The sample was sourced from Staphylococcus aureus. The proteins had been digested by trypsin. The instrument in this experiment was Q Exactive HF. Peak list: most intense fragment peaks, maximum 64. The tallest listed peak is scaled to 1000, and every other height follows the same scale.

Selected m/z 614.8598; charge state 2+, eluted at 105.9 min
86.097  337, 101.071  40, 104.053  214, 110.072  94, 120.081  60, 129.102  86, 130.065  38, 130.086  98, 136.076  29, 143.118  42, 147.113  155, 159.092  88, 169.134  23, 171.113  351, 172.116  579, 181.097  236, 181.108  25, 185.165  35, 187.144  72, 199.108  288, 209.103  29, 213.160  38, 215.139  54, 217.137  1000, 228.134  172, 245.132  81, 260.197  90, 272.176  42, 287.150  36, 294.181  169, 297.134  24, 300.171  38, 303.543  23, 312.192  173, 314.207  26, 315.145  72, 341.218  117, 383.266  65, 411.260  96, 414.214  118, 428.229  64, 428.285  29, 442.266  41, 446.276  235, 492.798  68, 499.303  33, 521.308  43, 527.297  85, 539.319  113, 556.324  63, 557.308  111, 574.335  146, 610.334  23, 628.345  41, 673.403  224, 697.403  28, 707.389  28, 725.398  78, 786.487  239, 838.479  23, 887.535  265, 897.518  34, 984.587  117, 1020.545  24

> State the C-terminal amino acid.
K = lysine.

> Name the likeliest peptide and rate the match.
* MIPTIVQWLK (prob. 99%)

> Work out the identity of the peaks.
147.113 -> y1, 260.197 -> y2, 446.276 -> y3, 574.335 -> y4, 673.403 -> y5, 786.487 -> y6, 887.535 -> y7, 984.587 -> y8, 492.798 -> y8^2, 245.132 -> b2, 129.102 -> y1-18, 130.086 -> y1-17, 556.324 -> y4-18, 557.308 -> y4-17, 217.137 -> a2, 171.113 -> PT-28 internal, 181.097 -> PT-18 internal, 185.165 -> IV-28 internal, 187.144 -> TI-28 internal, 199.108 -> PT internal, 213.160 -> IV internal, 215.139 -> TI internal, 228.134 -> VQ internal, 272.176 -> WL-28 internal, 287.150 -> QW-28 internal, 294.181 -> IPT-18 internal, 300.171 -> WL internal, 312.192 -> IPT internal, 314.207 -> TIV internal, 315.145 -> QW internal, 341.218 -> IVQ internal, 411.260 -> PTIV internal, 414.214 -> VQW internal, 428.229 -> QWL internal, 442.266 -> TIVQ internal, 527.297 -> IVQW internal, 539.319 -> PTIVQ internal, 725.398 -> PTIVQW internal, 86.097 -> imm L/I, 101.071 -> imm Q, 104.053 -> imm M, 159.092 -> imm W

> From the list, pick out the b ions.
b2.